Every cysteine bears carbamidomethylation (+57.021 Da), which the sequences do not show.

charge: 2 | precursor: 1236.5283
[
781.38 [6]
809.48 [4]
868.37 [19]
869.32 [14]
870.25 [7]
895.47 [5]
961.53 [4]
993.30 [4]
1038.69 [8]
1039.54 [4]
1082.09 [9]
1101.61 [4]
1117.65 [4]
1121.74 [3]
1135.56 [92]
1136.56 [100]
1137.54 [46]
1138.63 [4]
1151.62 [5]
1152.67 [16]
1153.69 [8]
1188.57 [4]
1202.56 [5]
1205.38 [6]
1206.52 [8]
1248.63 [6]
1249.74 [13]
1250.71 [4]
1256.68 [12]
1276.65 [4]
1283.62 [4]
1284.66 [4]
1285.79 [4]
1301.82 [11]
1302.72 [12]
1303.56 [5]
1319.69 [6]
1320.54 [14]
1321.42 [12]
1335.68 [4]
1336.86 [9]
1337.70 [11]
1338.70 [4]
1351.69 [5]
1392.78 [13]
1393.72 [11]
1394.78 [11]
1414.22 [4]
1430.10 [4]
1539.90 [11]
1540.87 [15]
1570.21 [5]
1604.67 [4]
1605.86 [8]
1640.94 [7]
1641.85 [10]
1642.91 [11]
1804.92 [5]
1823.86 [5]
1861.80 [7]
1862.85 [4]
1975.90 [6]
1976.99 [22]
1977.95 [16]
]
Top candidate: M(ox)YSVN(deam)GYTFGSLPGLSMCAEDR
Certainty: fairly confident
Modified residues: oxidation on M1 and deamidation on N5 | Molecular formula: C105H158N26O37S3 | Backbone bonds with an ion: 9 of 21 | Taxon: Homo sapiens | Order taken from the database: M1-V4, N5-Y7, P13-L15, M17-R22
Peaks accounted for:
[
781.38 [6] [y6]
809.48 [4] [?]
868.37 [19] [y7]
869.32 [14] [y7 M+1]
870.25 [7] [?]
895.47 [5] [?]
961.53 [4] [?]
993.30 [4] [?]
1038.69 [8] [?]
1039.54 [4] [?]
1082.09 [9] [?]
1101.61 [4] [?]
1117.65 [4] [y10-H2O]
1121.74 [3] [?]
1135.56 [92] [y10]
1136.56 [100] [?]
1137.54 [46] [?]
1138.63 [4] [?]
1151.62 [5] [?]
1152.67 [16] [?]
1153.69 [8] [?]
1188.57 [4] [?]
1202.56 [5] [?]
1205.38 [6] [?]
1206.52 [8] [b11-H2O]
1248.63 [6] [y11]
1249.74 [13] [?]
1250.71 [4] [?]
1256.68 [12] [?]
1276.65 [4] [?]
1283.62 [4] [?]
1284.66 [4] [?]
1285.79 [4] [?]
1301.82 [11] [?]
1302.72 [12] [?]
1303.56 [5] [?]
1319.69 [6] [b12-H2O]
1320.54 [14] [b12-NH3]
1321.42 [12] [b12-NH3 M+1]
1335.68 [4] [y12]
1336.86 [9] [?]
1337.70 [11] [b12]
1338.70 [4] [b12 M+1]
1351.69 [5] [?]
1392.78 [13] [y13]
1393.72 [11] [y13 M+1]
1394.78 [11] [?]
1414.22 [4] [?]
1430.10 [4] [?]
1539.90 [11] [y14]
1540.87 [15] [?]
1570.21 [5] [?]
1604.67 [4] [b15]
1605.86 [8] [?]
1640.94 [7] [y15]
1641.85 [10] [?]
1642.91 [11] [?]
1804.92 [5] [b17-H2O]
1823.86 [5] [?]
1861.80 [7] [?]
1862.85 [4] [?]
1975.90 [6] [y18]
1976.99 [22] [?]
1977.95 [16] [?]
]

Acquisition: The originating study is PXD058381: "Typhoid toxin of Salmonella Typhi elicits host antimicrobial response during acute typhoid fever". The sample was sourced from Homo sapiens. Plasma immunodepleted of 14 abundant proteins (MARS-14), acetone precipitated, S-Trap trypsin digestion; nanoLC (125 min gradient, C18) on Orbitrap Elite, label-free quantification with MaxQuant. The sample: material: blood plasma, immunodepleted of 14 abundant proteins. Proteins were cut into peptides with trypsin. Spectra from LTQ Orbitrap Elite, fragmentation method CID. MS2 resolution: low (0.5 m/z tolerance).